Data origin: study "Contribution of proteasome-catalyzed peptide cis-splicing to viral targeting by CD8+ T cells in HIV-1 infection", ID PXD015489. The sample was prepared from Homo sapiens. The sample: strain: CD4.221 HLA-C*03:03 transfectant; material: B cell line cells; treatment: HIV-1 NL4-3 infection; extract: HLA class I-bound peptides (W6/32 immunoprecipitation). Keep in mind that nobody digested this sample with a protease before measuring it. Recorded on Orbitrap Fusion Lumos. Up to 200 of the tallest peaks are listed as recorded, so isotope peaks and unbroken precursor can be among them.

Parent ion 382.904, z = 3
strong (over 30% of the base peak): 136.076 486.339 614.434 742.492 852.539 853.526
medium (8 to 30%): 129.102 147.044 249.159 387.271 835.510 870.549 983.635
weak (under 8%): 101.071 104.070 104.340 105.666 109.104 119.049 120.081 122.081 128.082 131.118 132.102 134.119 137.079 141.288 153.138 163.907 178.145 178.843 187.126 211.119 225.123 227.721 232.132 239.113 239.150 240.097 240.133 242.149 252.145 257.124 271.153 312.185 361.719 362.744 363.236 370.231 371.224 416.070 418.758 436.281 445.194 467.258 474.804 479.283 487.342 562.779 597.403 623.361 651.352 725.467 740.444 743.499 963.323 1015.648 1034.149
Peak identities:
132.102 y(1)+
387.271 y(3)+
486.339 y(4)+
614.434 y(5)+
742.492 y(6)+
870.549 y(7)+
983.635 y(8)+
597.403 y(5)-NH3+
725.467 y(6)-NH3+
363.236 y(6)-NH3++
853.526 y(7)-NH3+
249.159 a(2)+
242.149 IQ internal
257.124 QQ internal
101.071 imm Q
136.076 imm Y
137.079 imm Y M+1
487.342 y(4)+ M+1
743.499 y(6)+ M+1
Call: YIQQKVRVL
Estimated confidence: very high, 99%
Modified residues: none
Share of listed intensity explained: 59%
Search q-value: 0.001
Protein: Beta-catenin-interacting protein 1 (CTNNBIP1, Q9NSA3)
Position in protein: 15-23
Observed mass: 1145.690 Da